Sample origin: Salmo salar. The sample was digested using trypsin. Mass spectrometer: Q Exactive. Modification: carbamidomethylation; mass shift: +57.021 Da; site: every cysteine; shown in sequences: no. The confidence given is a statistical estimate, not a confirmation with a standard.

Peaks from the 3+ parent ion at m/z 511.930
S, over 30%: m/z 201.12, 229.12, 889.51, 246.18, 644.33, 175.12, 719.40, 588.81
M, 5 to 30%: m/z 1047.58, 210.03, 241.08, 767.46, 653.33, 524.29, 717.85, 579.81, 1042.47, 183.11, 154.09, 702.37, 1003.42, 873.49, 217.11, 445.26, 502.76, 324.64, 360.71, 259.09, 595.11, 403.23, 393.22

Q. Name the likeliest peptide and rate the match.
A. VEEEGTGITRSEVK [high, 99%]

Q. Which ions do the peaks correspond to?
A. y2 = 246.18, y6 = 719.40, y8 = 889.51, y8^2 = 445.26, y10 = 1047.58, y10^2 = 524.29, y11^2 = 588.81, y12^2 = 653.33, y13^2 = 717.85, b2 = 229.12, y6-NH3 = 702.37, y11-H2O^2 = 579.81, y12-H2O^2 = 644.33, a2 = 201.12, EE-H2O internal = 241.08, EE internal = 259.09